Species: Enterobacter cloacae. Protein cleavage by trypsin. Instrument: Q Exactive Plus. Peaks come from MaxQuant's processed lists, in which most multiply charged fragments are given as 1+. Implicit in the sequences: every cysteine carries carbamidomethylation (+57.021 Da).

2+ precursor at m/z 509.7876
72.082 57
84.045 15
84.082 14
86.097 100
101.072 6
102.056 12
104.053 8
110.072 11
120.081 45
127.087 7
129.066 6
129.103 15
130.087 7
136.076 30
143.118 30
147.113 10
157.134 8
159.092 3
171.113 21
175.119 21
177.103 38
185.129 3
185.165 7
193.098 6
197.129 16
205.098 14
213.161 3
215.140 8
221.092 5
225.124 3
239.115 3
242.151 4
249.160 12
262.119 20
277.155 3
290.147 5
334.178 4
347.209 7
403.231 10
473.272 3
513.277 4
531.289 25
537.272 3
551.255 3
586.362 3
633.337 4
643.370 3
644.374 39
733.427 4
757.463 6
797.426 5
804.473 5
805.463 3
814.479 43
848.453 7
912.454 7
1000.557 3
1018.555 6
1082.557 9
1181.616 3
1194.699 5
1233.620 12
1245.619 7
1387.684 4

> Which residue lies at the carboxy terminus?
Arginine, symbol R.

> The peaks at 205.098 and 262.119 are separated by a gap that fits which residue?
The gap amounts to 57.021; the matching residue is glycine (G) at residue mass 57.021.

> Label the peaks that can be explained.
- Q-NH3 immonium, 84.045
- L/I immonium, 86.097
- Q immonium, 101.072
- F immonium, 120.081
- GL-CO internal, 143.118
- GL internal, 171.113
- y1, 175.119
- a2, 177.103
- b2, 205.098
- LQ internal, 242.151
- b3, 262.119
- y2, 290.147
- y3, 403.231
- y4-H2O, 513.277
- y4, 531.289
- y5, 644.374
- y6, 757.463
- y7, 814.479

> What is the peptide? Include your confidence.
GFGLLQLDR (high)

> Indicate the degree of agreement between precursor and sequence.
Referenced to the computed m/z of 509.7876, the error is -0.1 ppm.

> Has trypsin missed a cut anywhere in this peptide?
The peptide contains none.

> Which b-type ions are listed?
b2 and b3.

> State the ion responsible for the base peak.
m/z 86.097 represents L/I immonium, namely the immonium ion of leucine or isoleucine.